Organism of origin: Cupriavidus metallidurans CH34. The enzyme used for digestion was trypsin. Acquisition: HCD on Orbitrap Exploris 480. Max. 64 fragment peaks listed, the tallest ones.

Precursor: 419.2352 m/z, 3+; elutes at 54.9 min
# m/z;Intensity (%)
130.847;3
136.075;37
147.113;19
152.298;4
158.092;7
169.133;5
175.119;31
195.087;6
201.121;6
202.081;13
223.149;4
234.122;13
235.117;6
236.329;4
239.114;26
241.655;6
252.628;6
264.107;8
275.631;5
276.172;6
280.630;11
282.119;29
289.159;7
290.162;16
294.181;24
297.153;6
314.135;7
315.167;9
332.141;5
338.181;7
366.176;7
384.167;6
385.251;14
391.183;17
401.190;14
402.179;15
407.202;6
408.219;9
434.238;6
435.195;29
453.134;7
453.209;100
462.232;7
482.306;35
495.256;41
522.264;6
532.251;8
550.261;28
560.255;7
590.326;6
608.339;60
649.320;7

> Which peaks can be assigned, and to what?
[(158.092, "y1-17"), (175.119, "y1"), (195.087, "b2"), (241.655, "y4^2"), (280.630, "b5^2"), (314.135, "b3-18"), (332.141, "b3"), (385.251, "y3"), (482.306, "y4"), (560.255, "b5")]

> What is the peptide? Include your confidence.
GHHLDITPPLR, probability 99%

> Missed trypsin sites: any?
Zero missed sites.

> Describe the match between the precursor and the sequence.
Calc. m/z 419.2350, error +0.4 ppm.

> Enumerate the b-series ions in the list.
b2, b3 and b5.